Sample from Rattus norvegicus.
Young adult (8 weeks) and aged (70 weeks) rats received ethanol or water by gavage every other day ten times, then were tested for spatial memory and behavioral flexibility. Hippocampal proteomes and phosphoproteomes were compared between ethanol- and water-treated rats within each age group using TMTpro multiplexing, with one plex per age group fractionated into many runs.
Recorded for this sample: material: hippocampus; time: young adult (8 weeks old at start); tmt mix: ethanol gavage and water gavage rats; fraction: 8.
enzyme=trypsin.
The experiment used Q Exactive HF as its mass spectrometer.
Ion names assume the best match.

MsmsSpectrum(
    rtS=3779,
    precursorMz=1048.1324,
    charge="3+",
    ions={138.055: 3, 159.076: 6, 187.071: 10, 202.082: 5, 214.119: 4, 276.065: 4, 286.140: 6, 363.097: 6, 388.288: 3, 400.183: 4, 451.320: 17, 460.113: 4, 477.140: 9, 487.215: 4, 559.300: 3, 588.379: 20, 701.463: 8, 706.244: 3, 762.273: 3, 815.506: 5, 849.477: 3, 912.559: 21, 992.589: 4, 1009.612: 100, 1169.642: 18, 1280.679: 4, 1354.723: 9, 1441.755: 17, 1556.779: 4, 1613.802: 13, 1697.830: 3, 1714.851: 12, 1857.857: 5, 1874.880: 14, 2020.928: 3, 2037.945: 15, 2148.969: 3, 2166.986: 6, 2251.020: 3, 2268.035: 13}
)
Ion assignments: {"451.320": "y1 +K[+304.2071]", "588.379": "y2 +H", "701.463": "y3 +L", "815.506": "y4 +N", "912.559": "y5 +P", "1009.612": "y6 +P", "1169.642": "y7 +C[+57.0215]", "1354.723": "y9 +GQ", "1441.755": "y10 +S", "1556.779": "y11 +D", "1613.802": "y12 +G", "1714.851": "y13 +T", "1874.880": "y14 +C[+57.0215]", "2037.945": "y15 +Y", "2166.986": "y16 +E", "2268.035": "y17 +T", "187.071": "b2 +DA", "286.140": "b3 +V", "400.183": "b4 +N", "487.215": "b5 +S", "762.273": "b7 +C[+57.0215]D", "992.589": "y6-NH3", "1280.679": "y8-NH3", "1697.830": "y13-NH3", "1857.857": "y14-NH3", "2020.928": "y15-NH3", "2148.969": "y16-H2O", "2251.020": "y17-NH3", "159.076": "a2", "202.082": "internal NS", "214.119": "internal VN", "276.065": "internal C[+57.0215]D", "363.097": "internal SC[+57.0215]D", "477.140": "internal NSC[+57.0215]D", "559.300": "internal PPNLH"}
Possible identities:
- DAVNSC[+57.0215]DITEYC[+57.0215]TGDSGQC[+57.0215]PPNLHK[+304.2071]: 99%
PTMs: carbamidomethylation on C6, carbamidomethylation on C12, carbamidomethylation on C19 and a TMTpro tag on K25; Calculated mass: 3141.3762 Da; Intensity explained: 96%; Backbone bonds with an ion: 21 of 24; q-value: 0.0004; Order not shown by the fragments: D1-A2, C6-D7, G17-Q18